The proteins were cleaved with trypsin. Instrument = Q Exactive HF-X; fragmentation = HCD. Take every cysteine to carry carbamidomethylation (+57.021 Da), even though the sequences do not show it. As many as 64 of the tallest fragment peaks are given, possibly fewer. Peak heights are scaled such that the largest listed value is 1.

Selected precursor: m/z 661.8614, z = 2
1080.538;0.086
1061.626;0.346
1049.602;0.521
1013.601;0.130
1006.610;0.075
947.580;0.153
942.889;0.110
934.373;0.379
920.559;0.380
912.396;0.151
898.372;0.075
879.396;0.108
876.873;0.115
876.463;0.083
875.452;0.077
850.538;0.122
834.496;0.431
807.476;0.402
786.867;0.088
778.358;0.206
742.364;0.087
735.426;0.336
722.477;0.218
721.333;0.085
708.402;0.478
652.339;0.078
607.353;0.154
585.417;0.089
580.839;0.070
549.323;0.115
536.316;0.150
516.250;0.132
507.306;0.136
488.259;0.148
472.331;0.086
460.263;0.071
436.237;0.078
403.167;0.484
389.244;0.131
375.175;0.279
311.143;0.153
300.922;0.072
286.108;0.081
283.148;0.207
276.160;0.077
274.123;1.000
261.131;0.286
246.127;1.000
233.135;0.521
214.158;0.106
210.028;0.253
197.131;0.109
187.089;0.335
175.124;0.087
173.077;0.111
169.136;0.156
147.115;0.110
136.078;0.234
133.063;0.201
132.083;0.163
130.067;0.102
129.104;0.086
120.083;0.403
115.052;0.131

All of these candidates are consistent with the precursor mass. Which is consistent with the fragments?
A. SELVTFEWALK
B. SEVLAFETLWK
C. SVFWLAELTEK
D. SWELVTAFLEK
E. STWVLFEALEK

D - SWELVTAFLEK. Matched b and y ions: 1 for A, 1 for B, 2 for C, 12 for D and 3 for E.

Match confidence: 99%
Ion assignments: 120.08 = Imm-F, 129.10 = y1-H2O, 147.12 = y1, 246.13 = a2, 274.12 = b2, 276.16 = y2, 375.18 = a3, 389.24 = y3, 403.17 = b3, 516.25 = b4, 536.32 = y4, 607.35 = y5, 708.40 = y6, 807.48 = y7, 920.56 = y8, 1049.60 = y9
Likely interfering peptide: M(ox)INIVSVLFNR (2+), giving 261.13 = b2, 436.24 = y3, 488.26 = b4, 549.32 = y4, 735.43 = y6, 834.50 = y7, 947.58 = y8, 1061.63 = y9